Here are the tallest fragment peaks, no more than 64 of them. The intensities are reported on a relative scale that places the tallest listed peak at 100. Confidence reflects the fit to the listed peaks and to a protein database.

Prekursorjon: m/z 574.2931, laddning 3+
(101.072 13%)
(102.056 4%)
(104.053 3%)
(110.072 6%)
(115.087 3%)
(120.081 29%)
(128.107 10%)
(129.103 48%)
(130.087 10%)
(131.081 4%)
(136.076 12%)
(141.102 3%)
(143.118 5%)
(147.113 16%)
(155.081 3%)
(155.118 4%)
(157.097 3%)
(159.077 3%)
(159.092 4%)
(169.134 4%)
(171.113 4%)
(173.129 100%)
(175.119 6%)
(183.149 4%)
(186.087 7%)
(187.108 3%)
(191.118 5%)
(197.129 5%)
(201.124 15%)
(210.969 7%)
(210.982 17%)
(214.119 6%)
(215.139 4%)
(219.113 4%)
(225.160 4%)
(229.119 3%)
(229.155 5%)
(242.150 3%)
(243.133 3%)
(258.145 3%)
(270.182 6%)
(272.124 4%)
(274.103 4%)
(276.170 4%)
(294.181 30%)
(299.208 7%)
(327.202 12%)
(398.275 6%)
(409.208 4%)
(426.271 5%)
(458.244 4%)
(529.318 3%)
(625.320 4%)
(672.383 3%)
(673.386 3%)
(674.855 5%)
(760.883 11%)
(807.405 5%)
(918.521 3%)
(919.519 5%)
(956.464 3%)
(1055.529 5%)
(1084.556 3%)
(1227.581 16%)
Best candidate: TVGDVNTARPGMLDFK
Assignment confidence: 0.99
PTMs: none; Formula: C74H121N21O24S; Intensity explained: 56%; Bonds covered: 8 of 15; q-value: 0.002; Source protein: ACB domain-containing protein (BOX15_Mlig011452g1, A0A267GI81); Position in protein: 33-48; Neutral mass: 1719.857 Da
Interpreted peaks:
147.113,y1
294.181,y2
409.208,y3
807.405,y7
625.320,y11^2
674.855,y12^2
760.883,y14^2
201.124,b2
258.145,b3
129.103,y1-H2O
130.087,y1-NH3
276.170,y2-H2O
173.129,a2
155.081,internal PG
157.097,internal VG
214.119,internal VN
229.119,internal LD
272.124,internal VGD
104.053,imm(M)
120.081,imm(F)

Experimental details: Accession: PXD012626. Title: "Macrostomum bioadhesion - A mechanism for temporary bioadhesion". The sample analysed here came from Macrostomum lignano. Conditions of this sample: strain: DV1. Protease used: trypsin. Precursors were fragmented using HCD; instrument: Q Exactive.